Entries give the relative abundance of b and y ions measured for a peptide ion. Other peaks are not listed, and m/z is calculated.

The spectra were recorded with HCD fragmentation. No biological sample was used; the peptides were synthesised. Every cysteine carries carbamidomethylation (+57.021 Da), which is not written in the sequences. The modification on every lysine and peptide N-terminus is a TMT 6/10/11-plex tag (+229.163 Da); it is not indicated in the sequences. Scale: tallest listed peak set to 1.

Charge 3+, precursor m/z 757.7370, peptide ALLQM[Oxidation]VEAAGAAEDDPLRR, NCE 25
```
175.119/0.09 (y1)
271.182/1.00 (y4 2+)
301.207/0.03 (b1)
328.696/0.17 (y5 2+)
386.209/0.03 (y6 2+)
414.291/0.04 (b2)
486.249/0.01 (y8 2+)
527.375/0.05 (b3)
541.357/0.07 (y4)
550.278/0.02 (y10 2+)
585.797/0.01 (y11 2+)
621.315/0.05 (y12 2+)
655.434/0.07 (b4)
685.837/0.01 (y13 2+)
735.371/0.01 (y14 2+)
```

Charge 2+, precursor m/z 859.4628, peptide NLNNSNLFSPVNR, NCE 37
```
175.119/0.84 (y1)
289.162/0.11 (y2)
344.213/1.00 (b1)
388.230/0.02 (y3)
457.297/0.34 (b2)
485.283/0.41 (y4)
571.340/0.35 (b3)
572.315/0.28 (y5)
685.383/0.25 (b4)
719.383/0.20 (y6)
772.415/0.19 (b5)
832.468/0.15 (y7)
886.458/0.66 (b6)
946.510/0.12 (y8)
999.542/0.36 (b7)
1033.542/0.20 (y9)
1146.610/0.23 (b8)
1147.585/0.26 (y10)
1233.642/0.20 (b9)
1261.628/0.31 (y11)
1374.712/0.20 (y12)
1429.764/0.02 (b11)
```

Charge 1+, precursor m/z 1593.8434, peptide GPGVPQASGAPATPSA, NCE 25
```
274.140/0.02 (y3)
287.192/0.01 (b1)
375.187/0.01 (y4)
441.266/0.02 (b3)
540.334/0.50 (b4)
543.277/0.09 (y6)
637.387/0.01 (b5)
758.368/0.01 (y9)
765.446/0.14 (b6)
829.405/0.02 (y10)
836.483/0.20 (b7)
923.515/0.18 (b8)
980.536/0.13 (b9)
1051.573/1.00 (b10)
1054.516/0.51 (y12)
1148.626/0.01 (b11)
1153.585/0.01 (y13)
1219.663/0.17 (b12)
1307.659/0.15 (y15)
1320.711/0.62 (b13)
1504.796/0.04 (b15)
```

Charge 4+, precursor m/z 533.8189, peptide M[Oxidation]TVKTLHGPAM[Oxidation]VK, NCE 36
```
311.693/0.06 (y3 2+)
347.212/0.04 (y4 2+)
376.276/0.95 (y1)
377.206/0.02 (b1)
395.738/0.38 (y5 2+)
424.249/0.36 (y6 2+)
429.262/0.17 (b7 3+)
448.269/0.33 (b8 3+)
467.793/0.08 (b4 2+)
475.344/0.86 (y2)
478.253/0.02 (b2)
480.620/0.08 (b9 3+)
492.779/0.10 (y7 2+)
504.299/0.22 (b10 3+)
518.317/1.00 (b5 2+)
519.318/0.05 (y10 3+)
549.321/0.02 (y8 2+)
552.341/0.15 (y11 3+)
553.310/0.08 (b11 3+)
574.859/0.64 (b6 2+)
586.023/0.04 (y12 3+)
622.380/0.35 (y3)
643.389/0.44 (b7 2+)
671.899/0.25 (b8 2+)
693.417/0.28 (y4)
755.944/0.03 (b10 2+)
790.469/0.10 (y5)
829.462/0.02 (b11 2+)
847.491/0.10 (y6)
878.996/0.01 (b12 2+)
984.550/0.01 (y7)
1035.627/0.02 (b5)
1148.711/0.01 (b6)
```

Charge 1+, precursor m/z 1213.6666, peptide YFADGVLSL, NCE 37
```
219.134/0.02 (y2)
393.234/0.84 (b1)
540.302/0.56 (b2)
611.339/0.21 (b3)
726.366/1.00 (b4)
783.387/0.88 (b5)
882.456/0.33 (b6)
995.540/0.10 (b7)
1082.572/0.03 (b8)
```

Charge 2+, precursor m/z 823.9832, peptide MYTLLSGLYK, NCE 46
```
361.211/1.00 (b1)
376.276/0.41 (y1)
524.274/0.71 (b2)
539.339/0.29 (y2)
625.322/0.85 (b3)
652.423/0.06 (y3)
709.445/0.12 (y4)
738.406/0.37 (b4)
796.477/0.13 (y5)
851.490/0.14 (b5)
909.561/0.06 (y6)
938.522/0.07 (b6)
995.543/0.05 (b7)
1022.645/0.02 (y7)
```

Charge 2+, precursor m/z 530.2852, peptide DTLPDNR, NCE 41
```
175.119/0.28 (y1)
289.162/1.00 (y2)
345.197/0.19 (b1)
446.245/0.41 (b2)
501.242/0.07 (y4)
559.329/0.32 (b3)
614.326/0.01 (y5)
656.382/0.02 (b4)
715.373/0.17 (y6)
771.409/0.25 (b5)
885.452/0.03 (b6)
```

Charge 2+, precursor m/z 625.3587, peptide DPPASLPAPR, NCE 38
```
175.119/0.05 (y1)
272.172/0.06 (y2)
345.197/1.00 (b1)
404.737/0.04 (y8 2+)
440.262/0.11 (y4)
442.250/0.04 (b2)
453.264/0.14 (y9 2+)
553.346/0.02 (y5)
610.340/0.04 (b4)
640.378/0.03 (y6)
697.372/0.10 (b5)
711.415/0.03 (y7)
808.468/0.09 (y8)
810.456/0.10 (b6)
905.520/0.91 (y9)
907.509/0.02 (b7)
978.546/0.04 (b8)
```

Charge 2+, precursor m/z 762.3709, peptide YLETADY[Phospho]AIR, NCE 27
```
175.119/0.72 (y1)
393.234/0.54 (b1)
506.318/0.42 (b2)
602.270/1.00 (y4)
635.360/0.44 (b3)
736.408/0.14 (b4)
788.334/0.13 (y6)
807.445/0.13 (b5)
889.382/0.34 (y7)
922.472/0.83 (b6)
1018.424/0.23 (y8)
1131.508/0.46 (y9)
1165.502/0.10 (b7)
1236.539/0.27 (b8)
1349.623/0.27 (b9)
```

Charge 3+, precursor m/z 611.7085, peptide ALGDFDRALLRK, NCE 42
```
301.207/0.57 (b1)
376.276/1.00 (y1)
379.776/0.02 (y4 2+)
414.291/0.22 (b2)
415.295/0.10 (y5 2+)
471.313/0.10 (b3)
493.345/0.49 (y6 2+)
502.772/0.08 (b7 2+)
532.377/0.02 (y2)
538.290/0.02 (b8 2+)
550.859/0.01 (y7 2+)
586.340/0.72 (b4)
624.393/0.24 (y8 2+)
645.461/0.03 (y3)
651.374/0.05 (b10 2+)
710.417/0.02 (y10 2+)
729.425/0.08 (b11 2+)
733.408/0.06 (b5)
766.959/0.02 (y11 2+)
848.435/0.21 (b6)
1301.741/0.02 (b10)
```

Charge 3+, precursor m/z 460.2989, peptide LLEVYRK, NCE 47
```
266.692/0.02 (y2 2+)
343.254/1.00 (b1)
348.224/0.01 (y3 2+)
376.276/0.59 (y1)
397.758/0.10 (y4 2+)
456.338/0.72 (b2)
462.279/0.03 (y5 2+)
518.821/0.07 (y6 2+)
585.381/0.85 (b3)
684.449/0.12 (b4)
695.440/0.02 (y3)
794.509/0.02 (y4)
923.551/0.01 (y5)
1036.635/0.01 (y6)
```

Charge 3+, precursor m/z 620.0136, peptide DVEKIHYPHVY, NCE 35
```
182.081/0.05 (y1)
281.150/0.05 (y2)
345.197/0.08 (b1)
418.208/0.07 (y3)
444.266/0.02 (b2)
465.787/0.20 (b4 2+)
515.261/0.09 (y4)
522.329/0.51 (b5 2+)
573.308/0.03 (b3)
590.858/1.00 (b6 2+)
672.390/0.49 (b7 2+)
720.916/0.02 (b8 2+)
789.446/0.03 (b9 2+)
930.566/0.01 (b4)
1043.650/0.01 (b5)
```

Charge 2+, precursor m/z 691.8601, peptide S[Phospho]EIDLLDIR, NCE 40
```
175.119/0.22 (y1)
288.203/1.00 (y2)
397.169/0.04 (b1)
403.230/0.02 (y3)
516.314/0.01 (y4)
629.398/0.10 (y5)
639.295/0.02 (b3)
744.425/0.02 (y6)
754.322/0.06 (b4)
857.509/0.02 (y7)
867.406/0.02 (b5)
980.490/0.01 (b6)
986.552/0.02 (y8)
1095.517/0.04 (b7)
```

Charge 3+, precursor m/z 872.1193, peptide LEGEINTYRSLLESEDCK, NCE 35
```
343.254/0.71 (b1)
376.276/0.88 (y1)
472.297/0.35 (b2)
529.318/0.18 (b3)
536.306/1.00 (y2)
651.333/0.29 (y3)
653.354/0.18 (b9 2+)
658.361/0.59 (b4)
696.870/0.06 (b10 2+)
753.412/0.12 (b11 2+)
771.445/0.41 (b5)
780.376/0.12 (y4)
814.911/0.06 (y11 2+)
867.408/0.53 (y5)
874.475/0.24 (b13 2+)
885.488/0.41 (b6)
978.999/0.24 (y14 2+)
982.512/0.12 (b15 2+)
986.536/0.24 (b7)
996.451/0.35 (y6)
1040.026/0.59 (b16 2+)
1072.031/0.29 (y16 2+)
1109.535/0.29 (y7)
1136.552/0.24 (y17 2+)
1149.599/0.12 (b8)
1222.619/0.18 (y8)
1309.651/0.24 (y9)
```